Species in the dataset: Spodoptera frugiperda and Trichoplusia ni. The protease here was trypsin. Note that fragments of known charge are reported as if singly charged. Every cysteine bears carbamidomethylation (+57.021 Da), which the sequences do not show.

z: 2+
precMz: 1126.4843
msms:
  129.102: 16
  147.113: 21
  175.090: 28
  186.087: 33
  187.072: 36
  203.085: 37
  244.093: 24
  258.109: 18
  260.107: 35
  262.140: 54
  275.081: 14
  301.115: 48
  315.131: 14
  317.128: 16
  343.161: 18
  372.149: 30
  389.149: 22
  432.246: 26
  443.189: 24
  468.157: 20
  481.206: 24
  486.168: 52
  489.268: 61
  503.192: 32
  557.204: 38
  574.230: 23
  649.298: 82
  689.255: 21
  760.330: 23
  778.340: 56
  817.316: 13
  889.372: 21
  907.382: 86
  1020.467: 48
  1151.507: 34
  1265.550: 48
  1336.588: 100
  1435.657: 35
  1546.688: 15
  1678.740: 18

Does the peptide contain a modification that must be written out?
No modification to report.

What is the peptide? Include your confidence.
MAGENADQVANMIEECGGIDK, 0.99

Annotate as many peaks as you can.
129.102  y1-H2O+
147.113  y1+
175.090  a2+
186.087  internal NA
187.072  internal GE
203.085  b2+
244.093  internal EN
258.109  internal AGE
260.107  b3+
262.140  y2+
275.081  internal CGG
301.115  internal GEN
315.131  internal ENA
317.128  internal ANM
343.161  internal DQV
372.149  internal AGEN
389.149  b4+
432.246  y4+
486.168  b5-NH3+
489.268  y5+
503.192  b5+
557.204  b6-NH3+
574.230  b6+
649.298  y6+
689.255  b7+
760.330  y7-H2O+
778.340  y7+
817.316  b8+
889.372  y8-H2O+
907.382  y8+
1020.467  y9+
1151.507  y10+
1265.550  y11+
1336.588  y12+
1435.657  y13+
1546.688  y14-NH3+
1678.740  y15+